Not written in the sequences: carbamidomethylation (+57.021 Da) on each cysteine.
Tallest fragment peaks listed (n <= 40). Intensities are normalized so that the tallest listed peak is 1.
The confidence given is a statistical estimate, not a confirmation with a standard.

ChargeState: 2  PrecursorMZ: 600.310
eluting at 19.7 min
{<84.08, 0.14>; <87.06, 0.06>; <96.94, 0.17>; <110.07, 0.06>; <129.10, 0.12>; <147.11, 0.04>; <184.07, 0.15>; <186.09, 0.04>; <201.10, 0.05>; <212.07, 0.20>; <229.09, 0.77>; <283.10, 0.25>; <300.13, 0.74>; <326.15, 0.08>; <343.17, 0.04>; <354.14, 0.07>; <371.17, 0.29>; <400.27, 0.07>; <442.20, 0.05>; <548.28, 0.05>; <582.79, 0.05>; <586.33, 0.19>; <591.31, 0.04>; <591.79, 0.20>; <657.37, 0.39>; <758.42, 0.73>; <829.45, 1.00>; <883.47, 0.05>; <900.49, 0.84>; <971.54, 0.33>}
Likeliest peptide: NNAAATAADRPK
Assignment confidence: 99%
PTMs: none; Share of listed intensity explained: 92%; Backbone bonds with an ion: 8 of 11; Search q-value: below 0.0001; Protein: U4/U6.U5 small nuclear ribonucleoprotein 27 kDa protein (ytr, Q8I7W6); Position in protein: 116-127; Neutral mass: 1198.605 Da
Annotated peaks:
{<84.08, 0.14> = imm. K-NH3; <87.06, 0.06> = a1+; <96.94, 0.17> = ?; <110.07, 0.06> = ?; <129.10, 0.12> = y1-H2O+; <147.11, 0.04> = y1+; <184.07, 0.15> = ?; <186.09, 0.04> = int. NA; <201.10, 0.05> = a2+; <212.07, 0.20> = b2-NH3+; <229.09, 0.77> = b2+; <283.10, 0.25> = b3-NH3+; <300.13, 0.74> = b3+; <326.15, 0.08> = ?; <343.17, 0.04> = a4+; <354.14, 0.07> = b4-NH3+; <371.17, 0.29> = b4+; <400.27, 0.07> = y3+; <442.20, 0.05> = b5+; <548.28, 0.05> = ?; <582.79, 0.05> = ?; <586.33, 0.19> = y5+; <591.31, 0.04> = p-H2O++; <591.79, 0.20> = p-NH3++; <657.37, 0.39> = y6+; <758.42, 0.73> = y7+; <829.45, 1.00> = y8+; <883.47, 0.05> = y9-NH3+; <900.49, 0.84> = y9+; <971.54, 0.33> = y10+}

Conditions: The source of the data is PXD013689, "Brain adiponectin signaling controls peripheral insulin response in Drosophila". Biological source: Drosophila melanogaster. Experimental condition: material: whole larvae lysate; extract: anti-Myc immunoprecipitation. The digest was prepared with trypsin. The mass spectrometer was Q Exactive.